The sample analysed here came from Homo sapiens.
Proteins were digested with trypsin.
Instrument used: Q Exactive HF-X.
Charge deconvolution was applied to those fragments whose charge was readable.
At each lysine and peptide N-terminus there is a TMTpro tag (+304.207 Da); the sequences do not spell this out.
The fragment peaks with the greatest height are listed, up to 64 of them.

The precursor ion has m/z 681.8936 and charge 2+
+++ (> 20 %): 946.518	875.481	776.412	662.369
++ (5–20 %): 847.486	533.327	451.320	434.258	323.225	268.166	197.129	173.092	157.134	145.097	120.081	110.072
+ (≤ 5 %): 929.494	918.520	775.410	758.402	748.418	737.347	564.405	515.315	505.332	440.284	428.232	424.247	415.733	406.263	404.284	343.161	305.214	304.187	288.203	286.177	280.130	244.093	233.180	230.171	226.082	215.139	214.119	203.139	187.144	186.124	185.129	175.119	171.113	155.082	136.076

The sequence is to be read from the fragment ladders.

Taking the precursor at m/z 681.8936 with its charge of 2+, we get a neutral mass of 1361.773 Da.

From the N-terminus, the b series, with one proton (1.007) as its origin:
b1 434.258: +433.251 = E with the terminal +304.21
b2 533.327: +99.069 = V
b3 662.369: +129.042 = E
b4 776.412: +114.043 = N
b5 875.481: +99.069 = V
b6 946.518: +71.037 = A
Gap between the last b ion and the whole peptide (MH+, less water): 398.25 = unidentified residues

So far the sequence reads EVENVA[398.25 Da], with masses in place of the unread parts.

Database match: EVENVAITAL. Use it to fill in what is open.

ITAL weighs 398.253, for the gap of 398.25.
Peptide mass: 1361.773 Da (calculated).

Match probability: 99%
What each peak is: 203.139 [y2]; 304.187 [y3]; 434.258 [b1]; 533.327 [b2]; 662.369 [b3]; 776.412 [b4]; 875.481 [b5]; 946.518 [b6]; 185.129 [y2-H2O]; 286.177 [y3-H2O]; 515.315 [b2-H2O]; 758.402 [b4-H2O]; 929.494 [b6-NH3]; 406.263 [a1]; 505.332 [a2]; 748.418 [a4]; 847.486 [a5]; 918.520 [a6]; 145.097 [int TA-CO]; 155.082 [int TA-H2O]; 171.113 [int VA]; 173.092 [int TA]; 186.124 [int NV-CO]; 187.144 [int IT-CO]; 197.129 [int IT-H2O]; 214.119 [int NV]; 215.139 [int IT]; 226.082 [int EN-H2O]; 244.093 [int EN]; 343.161 [int VEN]; 305.214 [tag ion]